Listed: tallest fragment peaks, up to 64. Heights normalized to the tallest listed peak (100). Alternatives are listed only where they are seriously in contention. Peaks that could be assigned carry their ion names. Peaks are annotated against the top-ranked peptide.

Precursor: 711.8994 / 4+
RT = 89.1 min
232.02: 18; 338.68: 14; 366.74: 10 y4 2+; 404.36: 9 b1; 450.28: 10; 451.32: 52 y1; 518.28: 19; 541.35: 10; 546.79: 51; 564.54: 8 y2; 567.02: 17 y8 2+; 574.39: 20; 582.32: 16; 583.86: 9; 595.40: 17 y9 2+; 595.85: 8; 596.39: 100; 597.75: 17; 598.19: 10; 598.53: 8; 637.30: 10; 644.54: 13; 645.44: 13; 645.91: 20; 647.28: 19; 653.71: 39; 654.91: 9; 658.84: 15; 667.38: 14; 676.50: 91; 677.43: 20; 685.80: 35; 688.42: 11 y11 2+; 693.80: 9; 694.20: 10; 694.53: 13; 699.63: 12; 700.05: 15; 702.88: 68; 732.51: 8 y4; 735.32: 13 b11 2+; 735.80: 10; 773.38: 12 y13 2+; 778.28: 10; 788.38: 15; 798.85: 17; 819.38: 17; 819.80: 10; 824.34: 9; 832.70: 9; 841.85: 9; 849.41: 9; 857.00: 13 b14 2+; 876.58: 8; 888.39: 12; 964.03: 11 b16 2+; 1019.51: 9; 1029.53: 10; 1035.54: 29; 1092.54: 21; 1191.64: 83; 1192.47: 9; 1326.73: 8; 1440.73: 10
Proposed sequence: [TMTpro]-VQAGYVYVDGLSVGDVGEPALK[TMTpro], 90%
Modified residues: a TMTpro tag on the N-terminus and a TMTpro tag on K22 | Elemental formula: C117[13C]14H208N26[15N]4O39 | Precursor mass error: +4.2 ppm | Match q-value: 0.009 | Source protein: Ribonuclease J (rnj, A0A291QGQ4) | Taxon: Streptomyces formicae | Precursor neutral mass: 2843.568 Da | Order taken from the database: Q2-D9, G10-L11, S12-V13, D15-V16, G17-E18, P19-A20

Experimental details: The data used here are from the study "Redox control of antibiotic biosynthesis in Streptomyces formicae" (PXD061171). Organism(s): Streptomyces formicae. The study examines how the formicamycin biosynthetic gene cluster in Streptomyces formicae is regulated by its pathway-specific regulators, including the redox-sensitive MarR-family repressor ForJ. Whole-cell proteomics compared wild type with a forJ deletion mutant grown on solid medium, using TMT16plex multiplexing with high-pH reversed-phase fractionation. Conditions of this sample: material: whole-cell biomass; medium: SFM agar; time: 5 days growth. The peptides come from proteins digested with trypsin. Instrument = Orbitrap Eclipse; fragmentation = CID. MS2 resolution: low (0.5 m/z tolerance).